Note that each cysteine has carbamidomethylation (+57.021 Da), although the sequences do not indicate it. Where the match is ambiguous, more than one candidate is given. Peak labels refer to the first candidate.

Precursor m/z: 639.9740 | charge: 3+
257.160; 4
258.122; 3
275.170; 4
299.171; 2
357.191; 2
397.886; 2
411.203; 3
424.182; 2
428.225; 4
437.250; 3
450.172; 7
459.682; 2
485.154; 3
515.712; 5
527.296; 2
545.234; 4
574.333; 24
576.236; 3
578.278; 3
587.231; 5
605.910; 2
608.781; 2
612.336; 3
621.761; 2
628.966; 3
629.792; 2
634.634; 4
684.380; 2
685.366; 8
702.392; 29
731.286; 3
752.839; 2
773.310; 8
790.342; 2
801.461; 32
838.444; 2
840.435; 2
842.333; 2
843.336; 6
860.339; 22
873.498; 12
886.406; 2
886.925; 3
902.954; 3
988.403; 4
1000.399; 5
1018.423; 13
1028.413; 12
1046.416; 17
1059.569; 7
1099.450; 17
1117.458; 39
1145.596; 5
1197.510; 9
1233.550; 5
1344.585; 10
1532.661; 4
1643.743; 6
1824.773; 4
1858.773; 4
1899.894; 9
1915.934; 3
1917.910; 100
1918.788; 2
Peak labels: 275.17 y2, 574.33 y4, 702.39 y5, 801.46 y6, 450.17 b4, 587.23 b5, 773.31 b6, 860.34 b7, 1046.42 b8, 1117.46 b9, 1344.59 b11, 1643.74 b13, 886.41 b14^2, 257.16 y2-H2O, 685.37 y5-NH3, 842.33 b7-H2O, 1028.41 b8-H2O, 1099.45 b9-H2O, 1018.42 a8, 1917.91 p, 258.12 WA internal, 299.17 AVQ internal, 357.19 WAV internal, 428.23 QWL internal, 527.30 VQWL internal
Possible sequences: {"(pyro)-ENSHHWSWAVQWLQK": "more likely than not"}

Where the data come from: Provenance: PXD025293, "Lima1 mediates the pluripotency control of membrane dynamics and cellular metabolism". Organism: Mus musculus. The sample: treatment: proximity-dependent biotinylation of Lima1 interactors; extract: anti-biotin antibody enrichment of biotinylated peptides. Protease for the digest: trypsin. Instrument of acquisition: timsTOF Pro. The software merged each recognised isotope cluster into one peak at charge 1.